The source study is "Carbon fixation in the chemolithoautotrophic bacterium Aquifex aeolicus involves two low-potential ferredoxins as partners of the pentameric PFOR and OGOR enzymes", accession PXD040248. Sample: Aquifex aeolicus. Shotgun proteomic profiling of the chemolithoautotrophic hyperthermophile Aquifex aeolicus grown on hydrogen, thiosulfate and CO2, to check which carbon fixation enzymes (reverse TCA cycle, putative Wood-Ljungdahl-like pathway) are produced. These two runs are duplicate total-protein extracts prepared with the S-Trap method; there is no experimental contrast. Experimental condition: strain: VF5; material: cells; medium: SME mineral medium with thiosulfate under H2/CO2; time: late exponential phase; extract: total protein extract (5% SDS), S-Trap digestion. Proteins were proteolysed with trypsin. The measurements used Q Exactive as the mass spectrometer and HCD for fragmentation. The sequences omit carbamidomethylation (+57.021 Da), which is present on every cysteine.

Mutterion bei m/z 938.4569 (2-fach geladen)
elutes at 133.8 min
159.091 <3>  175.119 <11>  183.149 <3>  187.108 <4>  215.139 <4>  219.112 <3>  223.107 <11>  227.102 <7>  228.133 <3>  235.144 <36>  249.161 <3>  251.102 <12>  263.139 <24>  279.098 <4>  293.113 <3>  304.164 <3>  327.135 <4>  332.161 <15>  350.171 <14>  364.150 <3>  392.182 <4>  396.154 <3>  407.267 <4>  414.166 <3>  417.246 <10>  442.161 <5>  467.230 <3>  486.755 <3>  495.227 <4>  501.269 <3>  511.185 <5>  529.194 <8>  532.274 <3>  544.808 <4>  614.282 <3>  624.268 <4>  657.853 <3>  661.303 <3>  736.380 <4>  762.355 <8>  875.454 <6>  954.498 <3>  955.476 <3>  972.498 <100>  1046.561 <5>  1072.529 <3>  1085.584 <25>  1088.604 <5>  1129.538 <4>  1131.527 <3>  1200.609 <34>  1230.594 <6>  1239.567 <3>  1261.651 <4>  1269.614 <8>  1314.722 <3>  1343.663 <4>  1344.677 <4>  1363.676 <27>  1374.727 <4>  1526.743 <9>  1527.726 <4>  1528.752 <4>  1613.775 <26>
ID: YVSYYDLPITEDLER
Posterior probability: 0.99
Modified residues: none; Calculated mass: 1874.8938 Da; Precursor error: +2.9 ppm; Protein match: Uncharacterized protein aq_616 (aq_616, O66868); Protein positions: 67-81; Taxon: Aquifex aeolicus; Precursor neutral mass: 1874.899 Da; Cleavage: one end was not made by the enzyme
Peak annotations:
y1	175.119
internal VS	187.108
internal IT	215.139
internal SY-CO	223.107
a2	235.144
internal SY	251.102
b2	263.139
internal YD	279.098
y2	304.164
internal YY	327.135
b3-H2O	332.161
b3	350.171
internal YDL	392.182
internal SYY-H2O	396.154
internal SYY	414.166
y3	417.246
internal YYD	442.161
y8^2	486.755
b4-H2O	495.227
internal SYYD	529.194
y4	532.274
y6	762.355
y7	875.454
y8-H2O	954.498
y8-NH3	955.476
y8	972.498
y9	1085.584
y10	1200.609
y11	1363.676
y12	1526.743
y13	1613.775